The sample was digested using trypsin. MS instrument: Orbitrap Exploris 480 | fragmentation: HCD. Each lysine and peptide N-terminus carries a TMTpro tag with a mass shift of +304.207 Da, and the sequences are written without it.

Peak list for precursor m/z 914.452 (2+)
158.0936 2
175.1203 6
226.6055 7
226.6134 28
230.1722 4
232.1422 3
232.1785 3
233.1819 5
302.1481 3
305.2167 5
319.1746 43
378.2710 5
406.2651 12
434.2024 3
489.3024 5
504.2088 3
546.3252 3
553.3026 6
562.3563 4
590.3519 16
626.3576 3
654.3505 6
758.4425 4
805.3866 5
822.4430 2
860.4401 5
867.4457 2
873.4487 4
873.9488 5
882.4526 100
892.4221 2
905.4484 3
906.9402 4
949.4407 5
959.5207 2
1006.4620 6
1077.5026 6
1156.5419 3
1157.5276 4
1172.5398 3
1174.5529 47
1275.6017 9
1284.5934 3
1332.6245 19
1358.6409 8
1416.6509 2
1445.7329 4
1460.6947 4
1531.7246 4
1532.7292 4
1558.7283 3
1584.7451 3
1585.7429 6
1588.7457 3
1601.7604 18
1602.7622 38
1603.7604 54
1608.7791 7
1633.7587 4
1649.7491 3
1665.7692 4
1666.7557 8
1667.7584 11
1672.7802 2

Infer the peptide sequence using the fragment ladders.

Precursor neutral mass is 1826.889 Da (m/z 914.452, charge state 2+).

The y-ion series, read from the C-terminus, with a start of 19.018 (water plus a proton):
y1 175.1203: +156.1025 = R
y2 232.1422: +57.0219 = G
y3 319.1746: +87.0324 = S
y4 434.2024: +115.0278 = D
y ion 805.3866: +371.1842 = a stretch of undetermined residues
y ion 892.4221: +87.0355 = S
y ion 949.4407: +57.0186 = G
y ion 1006.4620: +57.0213 = G
y ion 1077.5026: +71.0406 = A
y ion 1174.5529: +97.0503 = P
y ion 1275.6017: +101.0488 = T
How far from the last y ion to MH+? 552.30 = possibly M(+15.99) + T, after taking off the terminal +304.21

b ladder from the N-terminus, baseline proton = 1.007:
b1 406.2651: +405.2578 = T with the terminal +304.21
b2 553.3026: +147.0375 = M(+15.99)
b3 654.3505: +101.0479 = T
b5 822.4430: +168.0925 = possibly A + P

Partial sequence: TM(ox)TPAGGS<gap 371.1842>DSGR.

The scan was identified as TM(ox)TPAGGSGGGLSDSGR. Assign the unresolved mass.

GGGLS accounts for the 371.1842 gap (calc. 371.180).
The whole peptide comes to 1826.875 Da, against 1826.889 measured.

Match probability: 99%
Peak annotations:
* 882.4526 = precursor-CH4SO++
* 1174.5529 = y14+
* 319.1746 = y3+
* 590.3519 = b3-CH4SO+
* 406.2651 = b1+
* 1275.6017 = y15+
* 1358.6409 = y16-CH4SO+
* 1006.4620 = y12+
* 175.1203 = y1+
* 654.3505 = b3+
* 553.3026 = b2+
* 1077.5026 = y13+
* 489.3024 = b2-CH4SO+
* 378.2710 = a1+
* 305.2167 = tag ion
* 949.4407 = y11+
* 805.3866 = y9+
* 1157.5276 = y14-NH3+
* 758.4425 = b5-CH4SO+
* 1445.7329 = b14-CH4SO+
* 1156.5419 = y14-H2O+
* 434.2024 = y4+
* 302.1481 = y3-NH3+
* 626.3576 = a3+
* 232.1422 = y2+
* 905.4484 = precursor-H2O++
* 504.2088 = y5-NH3+
* 158.0936 = y1-NH3+
* 892.4221 = y10+
* 822.4430 = b5+
* 959.5207 = b8-CH4SO+